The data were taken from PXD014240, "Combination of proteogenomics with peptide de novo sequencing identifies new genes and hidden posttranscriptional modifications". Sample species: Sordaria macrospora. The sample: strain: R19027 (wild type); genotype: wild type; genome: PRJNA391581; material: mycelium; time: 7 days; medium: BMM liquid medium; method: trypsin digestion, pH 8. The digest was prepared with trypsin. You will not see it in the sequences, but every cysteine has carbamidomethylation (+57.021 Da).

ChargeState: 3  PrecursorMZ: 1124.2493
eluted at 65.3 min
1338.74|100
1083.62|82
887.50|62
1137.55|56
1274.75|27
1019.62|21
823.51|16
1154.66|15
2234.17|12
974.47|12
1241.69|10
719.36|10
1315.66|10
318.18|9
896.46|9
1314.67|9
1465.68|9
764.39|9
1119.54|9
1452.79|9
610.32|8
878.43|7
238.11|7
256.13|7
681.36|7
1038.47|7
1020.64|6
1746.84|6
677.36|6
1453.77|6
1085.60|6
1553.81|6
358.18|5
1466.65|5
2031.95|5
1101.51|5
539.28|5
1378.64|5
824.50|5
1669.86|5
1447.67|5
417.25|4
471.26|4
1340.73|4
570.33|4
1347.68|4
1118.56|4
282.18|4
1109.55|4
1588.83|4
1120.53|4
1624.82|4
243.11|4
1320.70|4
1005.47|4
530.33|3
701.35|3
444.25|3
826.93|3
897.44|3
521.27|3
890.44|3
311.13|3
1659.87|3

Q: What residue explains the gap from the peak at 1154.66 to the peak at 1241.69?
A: Gap of 87.03 observed, consistent with residue mass 87.03 for serine (S).

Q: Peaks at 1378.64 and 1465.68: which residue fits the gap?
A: The difference is 87.04, which corresponds to serine (S), residue mass 87.03.

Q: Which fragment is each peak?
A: 256.13 PSA internal; 282.18 PLA internal; 318.18 y3+; 358.18 PIM(+15.99) internal; 417.25 y4+; 471.26 PIM(+15.99)L internal; 530.33 y5+; 539.28 PGSSPL internal; 570.33 PIM(+15.99)LV internal; 677.36 y6+; 701.35 b7-H2O+; 719.36 b7+; 887.50 y8+; 974.47 b10+; 1019.62 y10-CH4SO+; 1083.62 y10+; 1109.55 a11+; 1118.56 precursor-NH3+++; 1119.54 b11-H2O+; 1120.53 b11-NH3+; 1137.55 b11+; 1154.66 y11+; 1241.69 y12+; 1274.75 y13-CH4SO+; 1338.74 y13+; 1347.68 b28++; 1378.64 b14+; 1447.67 b15-H2O+; 1452.79 y14+; 1465.68 b15+; 1746.84 b18+; 2234.17 y23+

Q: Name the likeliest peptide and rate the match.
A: VKESTSSPSAYPGSSPLAATNPSAPVPIM(+15.99)LVGNK (0.99)

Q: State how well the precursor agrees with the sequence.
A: From the calculated m/z, 1124.2448, an error of +4.0 ppm follows.